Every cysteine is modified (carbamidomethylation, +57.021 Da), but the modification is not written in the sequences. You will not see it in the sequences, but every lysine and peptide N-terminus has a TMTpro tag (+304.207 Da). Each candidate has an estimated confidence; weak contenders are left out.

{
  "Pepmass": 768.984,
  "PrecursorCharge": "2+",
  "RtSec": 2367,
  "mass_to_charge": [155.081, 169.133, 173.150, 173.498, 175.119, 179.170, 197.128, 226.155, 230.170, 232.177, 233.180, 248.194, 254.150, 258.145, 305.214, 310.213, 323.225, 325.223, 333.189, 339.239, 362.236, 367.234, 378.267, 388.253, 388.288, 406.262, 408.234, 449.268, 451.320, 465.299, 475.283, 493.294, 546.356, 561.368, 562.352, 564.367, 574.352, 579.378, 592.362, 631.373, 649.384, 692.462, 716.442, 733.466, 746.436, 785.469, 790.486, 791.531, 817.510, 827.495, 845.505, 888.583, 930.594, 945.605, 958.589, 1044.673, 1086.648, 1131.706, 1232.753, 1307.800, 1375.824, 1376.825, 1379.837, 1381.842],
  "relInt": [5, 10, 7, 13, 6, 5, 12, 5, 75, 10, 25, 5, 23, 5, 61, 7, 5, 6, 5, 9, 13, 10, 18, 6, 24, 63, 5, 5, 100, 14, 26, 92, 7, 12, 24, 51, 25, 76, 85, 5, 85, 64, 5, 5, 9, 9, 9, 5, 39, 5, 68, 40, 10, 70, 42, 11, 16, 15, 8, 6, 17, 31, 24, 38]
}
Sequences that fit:
1. TSVGPVIQK (near certain)
Formula: C57[13C]14H123N13[15N]4O19; Matched intensity: 75%; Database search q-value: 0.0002; Measured neutral mass: 1535.953 Da; Order taken from the database: none
What each peak is: int(GP) = 155.081, int(PV-CO) = 169.133, int(PV) = 197.128, int(VGP) = 254.150, tag ion = 305.214, int(PVI) = 310.213, int(GPVI) = 367.234, a1 = 378.267, b1 = 406.262, y1 = 451.320, a2 = 465.299, b2-H2O = 475.283, b2 = 493.294, y2-H2O = 561.368, y2-NH3 = 562.352, a3 = 564.367, b3-H2O = 574.352, y2 = 579.378, b3 = 592.362, b4-H2O = 631.373, b4 = 649.384, y3 = 692.462, b5 = 746.436, y4 = 791.531, a6 = 817.510, b6-H2O = 827.495, b6 = 845.505, y5 = 888.583, a7 = 930.594, y6 = 945.605, b7 = 958.589, y7 = 1044.673, b8 = 1086.648, y8 = 1131.706

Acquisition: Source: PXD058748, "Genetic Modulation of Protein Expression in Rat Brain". Sample origin: Rattus norvegicus. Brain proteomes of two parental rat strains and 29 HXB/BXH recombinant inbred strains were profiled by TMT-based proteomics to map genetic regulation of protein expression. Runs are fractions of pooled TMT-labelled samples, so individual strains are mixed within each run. Sample details: material: whole brain. The digesting enzyme was trypsin. The peptide ions were fragmented by HCD; the mass spectrometer was Orbitrap Fusion.